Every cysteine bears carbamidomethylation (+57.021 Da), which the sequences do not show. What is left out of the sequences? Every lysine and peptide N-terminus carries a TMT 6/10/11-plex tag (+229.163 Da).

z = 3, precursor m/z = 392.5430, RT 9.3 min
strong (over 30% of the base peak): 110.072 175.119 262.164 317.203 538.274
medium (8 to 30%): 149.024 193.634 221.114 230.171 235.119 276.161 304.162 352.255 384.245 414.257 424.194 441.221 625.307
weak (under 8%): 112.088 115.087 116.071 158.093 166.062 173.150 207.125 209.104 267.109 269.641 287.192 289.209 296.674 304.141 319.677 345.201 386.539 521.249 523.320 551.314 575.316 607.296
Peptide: SPHSPHER (high)
Modifications: only the fixed ones; Elemental formula: C47[13C]4H79N16[15N]O15; Calculated monoisotopic mass: 1174.6046 Da; Precursor mass error: +2.2 ppm; Intensity explained: 73%; Bond coverage: 7 of 7; Protein's organism: Mus musculus; Measured neutral mass: 1174.607 Da
Ions assigned: [(175.119, "y1"), (304.162, "y2"), (441.221, "y3"), (221.114, "y3^2"), (538.274, "y4"), (269.641, "y4^2"), (625.307, "y5"), (317.203, "b1"), (414.257, "b2"), (551.314, "b3"), (276.161, "b3^2"), (319.677, "b4^2"), (158.093, "y1-NH3"), (424.194, "y3-NH3"), (521.249, "y4-NH3"), (607.296, "y5-H2O"), (289.209, "a1"), (523.320, "a3"), (386.539, "prec-H2O^3"), (207.125, "PH-CO internal"), (235.119, "PH internal"), (267.109, "HE internal"), (110.072, "Imm-H"), (112.088, "Imm-R-NH3"), (230.171, "whole tag")]

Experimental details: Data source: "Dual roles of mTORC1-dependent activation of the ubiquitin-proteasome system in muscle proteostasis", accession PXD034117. The specimen is from Mus musculus. Conditions of this sample: material: skeletal muscle. Protein digestion was performed with trypsin. Tandem mass spectra were obtained on Q Exactive HF.